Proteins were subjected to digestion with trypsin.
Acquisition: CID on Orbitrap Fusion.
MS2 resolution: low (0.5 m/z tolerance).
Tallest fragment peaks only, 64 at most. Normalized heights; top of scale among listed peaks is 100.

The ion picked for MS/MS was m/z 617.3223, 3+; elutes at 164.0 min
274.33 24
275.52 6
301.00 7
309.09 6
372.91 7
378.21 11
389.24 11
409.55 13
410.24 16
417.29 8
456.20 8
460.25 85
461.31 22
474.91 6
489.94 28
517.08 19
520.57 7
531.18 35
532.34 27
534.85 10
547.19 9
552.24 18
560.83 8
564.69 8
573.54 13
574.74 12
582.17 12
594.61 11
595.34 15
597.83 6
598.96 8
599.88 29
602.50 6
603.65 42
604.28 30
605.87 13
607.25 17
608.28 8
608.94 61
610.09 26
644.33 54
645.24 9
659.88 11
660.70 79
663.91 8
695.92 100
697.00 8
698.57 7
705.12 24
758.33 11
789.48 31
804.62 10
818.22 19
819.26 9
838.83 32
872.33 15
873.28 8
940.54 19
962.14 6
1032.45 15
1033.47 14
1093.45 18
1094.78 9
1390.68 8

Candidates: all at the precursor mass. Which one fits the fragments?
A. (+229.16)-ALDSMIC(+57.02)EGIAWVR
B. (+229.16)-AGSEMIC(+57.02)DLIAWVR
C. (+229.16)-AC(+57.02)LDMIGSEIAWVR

(+229.16)-AGSEMIC(+57.02)DLIAWVR, choice B. Matching the b and y ions to the spectrum gives 7 for A, 14 for B and 8 for C.

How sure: confident, 99%
Peaks accounted for:
274.33: y2
301.00: b1
417.29: a3
460.25: y3
461.31: y3 isotope
489.94: b7++
517.08: y8++
531.18: y4
547.19: b8++
573.54: y9++
603.65: b9++
644.33: y5
645.24: y5 isotope
660.70: b10++
695.92: b11++
705.12: b5
818.22: b6
819.26: b6 isotope
838.83: b13++
872.33: y7
873.28: y7 isotope
1032.45: y8
1093.45: b8
1390.68: b11